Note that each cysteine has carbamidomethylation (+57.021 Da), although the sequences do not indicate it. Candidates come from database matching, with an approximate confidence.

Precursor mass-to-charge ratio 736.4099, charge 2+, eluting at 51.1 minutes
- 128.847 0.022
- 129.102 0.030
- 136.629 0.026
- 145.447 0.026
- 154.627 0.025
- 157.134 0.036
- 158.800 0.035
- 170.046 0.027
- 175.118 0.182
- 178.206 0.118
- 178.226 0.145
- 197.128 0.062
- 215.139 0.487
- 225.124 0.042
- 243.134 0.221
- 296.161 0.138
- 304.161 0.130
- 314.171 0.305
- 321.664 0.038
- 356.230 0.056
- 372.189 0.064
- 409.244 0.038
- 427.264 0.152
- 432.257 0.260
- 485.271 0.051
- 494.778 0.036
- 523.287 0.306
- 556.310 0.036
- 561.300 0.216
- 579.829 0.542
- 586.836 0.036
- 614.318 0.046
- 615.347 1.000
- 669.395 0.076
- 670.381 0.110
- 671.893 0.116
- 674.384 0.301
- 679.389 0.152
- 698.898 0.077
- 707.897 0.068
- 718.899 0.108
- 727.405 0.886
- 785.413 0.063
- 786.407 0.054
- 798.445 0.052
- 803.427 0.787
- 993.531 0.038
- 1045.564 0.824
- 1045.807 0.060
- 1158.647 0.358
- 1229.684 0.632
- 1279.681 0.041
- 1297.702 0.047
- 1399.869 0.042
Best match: EIALK[GG]ELEKER
ID confidence: 99%
Not ruled out: none
Mods: a diglycine remnant of ubiquitin on K5; Elemental formula: C63H110N18O22; Calculated mass: 1470.8042 Da; Intensity explained: 87%; Cleavages seen: 10 of 10; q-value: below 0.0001; Species: Homo sapiens; Measured neutral mass: 1470.805 Da
Peak labels: 175.118: y1; 304.161: y2; 432.257: y3; 561.300: y4; 674.384: y5; 803.427: y6; 1045.564: y7; 523.287: y7^2; 1158.647: y8; 579.829: y8^2; 1229.684: y9; 615.347: y9^2; 671.893: y10^2; 243.134: b2; 314.171: b3; 669.395: b5; 798.445: b6; 1297.702: b10; 785.413: y6-H2O; 786.407: y6-NH3; 225.124: b2-H2O; 296.161: b3-H2O; 409.244: b4-H2O; 1279.681: b10-H2O; 215.139: a2; 727.405: precursor-H2O^2; 356.230: internal LK[GG]; 372.189: internal K[GG]E; 427.264: internal ALK[GG]; 485.271: internal LK[GG]E; 556.310: internal ALK[GG]E; 614.318: internal K[GG]ELE

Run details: Species sampled: Homo sapiens. The sample: strain: HEK293T; material: cells; genotype: mysterin RING finger mutant (H4014N) overexpression; extract: K-ε-GG ubiquitin remnant peptide enrichment. The peptides result from digestion with trypsin. Setup: Orbitrap Fusion Lumos, HCD.